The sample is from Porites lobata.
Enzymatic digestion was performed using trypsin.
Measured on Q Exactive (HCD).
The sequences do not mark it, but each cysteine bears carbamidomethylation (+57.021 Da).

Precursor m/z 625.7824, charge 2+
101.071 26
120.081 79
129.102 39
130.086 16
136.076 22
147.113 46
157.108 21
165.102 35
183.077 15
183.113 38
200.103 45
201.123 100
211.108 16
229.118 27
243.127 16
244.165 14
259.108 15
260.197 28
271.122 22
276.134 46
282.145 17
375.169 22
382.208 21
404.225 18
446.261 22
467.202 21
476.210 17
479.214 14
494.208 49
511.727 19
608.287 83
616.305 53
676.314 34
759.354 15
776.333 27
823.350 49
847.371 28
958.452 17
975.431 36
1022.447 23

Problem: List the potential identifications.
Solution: EVAQM(ox)DDGELK (confidence 99%)

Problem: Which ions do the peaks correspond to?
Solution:
- 147.113: y1
- 260.197: y2
- 446.261: y4
- 676.314: y6
- 823.350: y7
- 476.210: y8^2
- 1022.447: y9
- 511.727: y9^2
- 229.118: b2
- 129.102: y1-18
- 130.086: y1-17
- 759.354: y7-64
- 467.202: y8-18^2
- 958.452: y9-64
- 211.108: b2-18
- 282.145: b3-18
- 201.123: a2
- 101.071: imm(Q)

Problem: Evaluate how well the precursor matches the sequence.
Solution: Calculation gives m/z 625.7821, hence an error of +0.5 ppm.

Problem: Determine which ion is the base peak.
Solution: The identity of the m/z 201.123 peak is a2: the first 2 residues (EV), charge 1+, minus CO.

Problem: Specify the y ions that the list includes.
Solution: y1, y2, y4, y6, y7, y8 and y9.

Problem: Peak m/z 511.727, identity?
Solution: The peak at m/z 511.727 is assigned to y9^2, which represents the last 9 residues (AQMDDGELK), charge 2+.